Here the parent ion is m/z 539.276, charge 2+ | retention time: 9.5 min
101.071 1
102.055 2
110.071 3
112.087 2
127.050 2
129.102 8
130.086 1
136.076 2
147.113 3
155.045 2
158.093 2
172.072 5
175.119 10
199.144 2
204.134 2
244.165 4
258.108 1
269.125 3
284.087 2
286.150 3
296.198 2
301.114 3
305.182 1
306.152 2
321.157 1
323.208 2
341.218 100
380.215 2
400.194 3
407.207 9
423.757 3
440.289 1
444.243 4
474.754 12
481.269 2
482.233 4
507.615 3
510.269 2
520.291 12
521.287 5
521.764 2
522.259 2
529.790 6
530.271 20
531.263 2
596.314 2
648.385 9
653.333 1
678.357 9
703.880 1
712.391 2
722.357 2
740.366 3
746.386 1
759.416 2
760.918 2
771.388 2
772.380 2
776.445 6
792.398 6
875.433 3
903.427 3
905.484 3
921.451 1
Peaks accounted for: y1 (175.119) | y4 (482.233) | y6 (678.357) | y7 (792.398) | y8²⁺ (474.754) | b2 (286.150) | b3 (400.194) | b5 (596.314) | b6 (653.333) | b7 (740.366) | b8 (903.427) | y1-NH3 (158.093) | y2-NH3 (321.157) | y3-H2O (407.207) | b2-NH3 (269.125) | b7-H2O (722.357) | a1 (102.055) | a8 (875.433) | p-H2O²⁺ (530.271) | imm(R-NH3) (112.087) | imm(Y) (136.076)
Call: ERNPVGSYR (secure, 99%)
Elemental formula: C45H72N16O15
Explained intensity: 30%
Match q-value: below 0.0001
Neutral mass: 1076.537 Da
Order not fixed by the main ion series: P4-V5

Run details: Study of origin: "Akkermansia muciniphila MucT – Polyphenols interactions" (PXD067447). The analysed material came from Akkermansia muciniphila ATCC BAA-835. The sample: strain: MucT (ATCC BAA-835); material: cells; medium: basal medium; treatment: vehicle control; time: 12 h. Proteins were digested with trypsin. Fragmentation by HCD; spectra measured on Orbitrap Exploris 480.